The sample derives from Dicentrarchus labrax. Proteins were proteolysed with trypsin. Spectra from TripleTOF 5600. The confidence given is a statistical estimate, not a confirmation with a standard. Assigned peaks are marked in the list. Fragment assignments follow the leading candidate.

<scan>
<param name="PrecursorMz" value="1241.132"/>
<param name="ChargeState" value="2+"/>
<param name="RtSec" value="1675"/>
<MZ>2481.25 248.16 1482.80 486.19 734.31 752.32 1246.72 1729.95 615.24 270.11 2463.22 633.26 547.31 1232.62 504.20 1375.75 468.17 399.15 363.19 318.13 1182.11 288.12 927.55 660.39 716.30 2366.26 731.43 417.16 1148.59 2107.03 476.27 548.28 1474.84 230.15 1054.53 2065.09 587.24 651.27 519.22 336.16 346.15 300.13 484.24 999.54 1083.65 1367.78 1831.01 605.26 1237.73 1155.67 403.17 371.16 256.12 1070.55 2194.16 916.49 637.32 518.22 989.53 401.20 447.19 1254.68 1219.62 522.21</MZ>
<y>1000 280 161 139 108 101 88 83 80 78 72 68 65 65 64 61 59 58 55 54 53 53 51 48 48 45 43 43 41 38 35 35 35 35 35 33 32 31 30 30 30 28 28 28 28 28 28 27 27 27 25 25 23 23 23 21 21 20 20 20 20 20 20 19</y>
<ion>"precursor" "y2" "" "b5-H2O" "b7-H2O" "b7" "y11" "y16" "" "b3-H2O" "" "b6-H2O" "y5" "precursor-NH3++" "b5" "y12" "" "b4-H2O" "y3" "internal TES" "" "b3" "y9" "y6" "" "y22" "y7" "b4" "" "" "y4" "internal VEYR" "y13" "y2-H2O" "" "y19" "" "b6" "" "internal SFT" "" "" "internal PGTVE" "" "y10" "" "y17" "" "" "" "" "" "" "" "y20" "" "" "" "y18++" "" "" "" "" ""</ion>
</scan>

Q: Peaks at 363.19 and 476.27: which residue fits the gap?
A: Gap: 113.08 | Match: leucine or isoleucine (L/I) | Residue mass: 113.08

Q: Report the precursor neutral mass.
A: The neutral mass is 2480.249 Da, from (m/z − 1.00728) × 2.

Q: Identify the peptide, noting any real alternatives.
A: DATESFTPGTVEYRPVAIALDTK 99%

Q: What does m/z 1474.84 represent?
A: The peak at m/z 1474.84 belongs to y13, i.e. the last 13 residues (VEYRPVAIALDTK), charge 1+.

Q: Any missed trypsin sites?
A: No missed cleavages.

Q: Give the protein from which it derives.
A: Pyruvate kinase (A0A8C4F6F0), residues 140 to 162; it is shared, with other genes numbering 9.